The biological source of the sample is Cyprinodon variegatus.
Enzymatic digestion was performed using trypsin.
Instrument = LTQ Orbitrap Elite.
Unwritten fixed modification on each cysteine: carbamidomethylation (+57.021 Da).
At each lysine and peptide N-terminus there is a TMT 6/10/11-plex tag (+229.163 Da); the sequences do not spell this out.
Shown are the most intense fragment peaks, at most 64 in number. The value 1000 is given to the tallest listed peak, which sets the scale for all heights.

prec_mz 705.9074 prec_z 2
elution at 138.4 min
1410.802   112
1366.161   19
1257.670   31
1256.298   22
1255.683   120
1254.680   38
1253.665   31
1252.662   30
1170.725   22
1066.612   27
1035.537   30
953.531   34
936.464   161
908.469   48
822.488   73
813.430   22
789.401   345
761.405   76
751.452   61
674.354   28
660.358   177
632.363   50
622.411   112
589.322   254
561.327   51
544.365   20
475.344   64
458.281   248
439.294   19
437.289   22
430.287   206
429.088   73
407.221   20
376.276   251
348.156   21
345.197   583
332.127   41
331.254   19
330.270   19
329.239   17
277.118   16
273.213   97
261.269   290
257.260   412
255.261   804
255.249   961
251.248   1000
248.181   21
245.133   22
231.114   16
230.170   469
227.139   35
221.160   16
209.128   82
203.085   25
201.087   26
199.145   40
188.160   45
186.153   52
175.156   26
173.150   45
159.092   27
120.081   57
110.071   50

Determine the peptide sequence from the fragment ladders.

The precursor ion (m/z 705.9074, charge 2+) has a neutral mass of 1409.800 Da.

Series: y; read from: C-terminus; start: water plus a proton (19.018):
y1 376.276: +357.258 = K(+229.16)
y2 475.344: +99.068 = V
y3 622.411: +147.067 = F
y4 751.452: +129.041 = E
y5 822.488: +71.036 = A
y6 953.531: +131.043 = M
y7 1066.612: +113.081 = L/I
What is left from the last y ion to MH+: 344.20 = D with the terminal +229.16

Stepping through the b ions from the N-terminus, beginning from a proton (1.007):
b1 345.197: +344.190 = D with the terminal +229.16
b2 458.281: +113.084 = L/I
b3 589.322: +131.041 = M
b4 660.358: +71.036 = A
b5 789.401: +129.043 = E
b6 936.464: +147.063 = F
b7 1035.537: +99.073 = V
From the last b ion to the whole peptide (MH+, less water): 357.26 = K(+229.16)

So the match is DIMAEFVK, and its mass works out to 1409.799 Da. The ladders do not distinguish L from I.

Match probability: 99%
Annotated peaks:
m/z 120.081: imm F
m/z 230.170: cleaved tag
m/z 332.127: internal MAE
m/z 345.197: b1
m/z 348.156: internal AEF
m/z 376.276: y1
m/z 430.287: a2
m/z 458.281: b2
m/z 475.344: y2
m/z 561.327: a3
m/z 589.322: b3
m/z 622.411: y3
m/z 632.363: a4
m/z 660.358: b4
m/z 751.452: y4
m/z 761.405: a5
m/z 789.401: b5
m/z 822.488: y5
m/z 908.469: a6
m/z 936.464: b6
m/z 953.531: y6
m/z 1035.537: b7
m/z 1066.612: y7
m/z 1410.802: precursor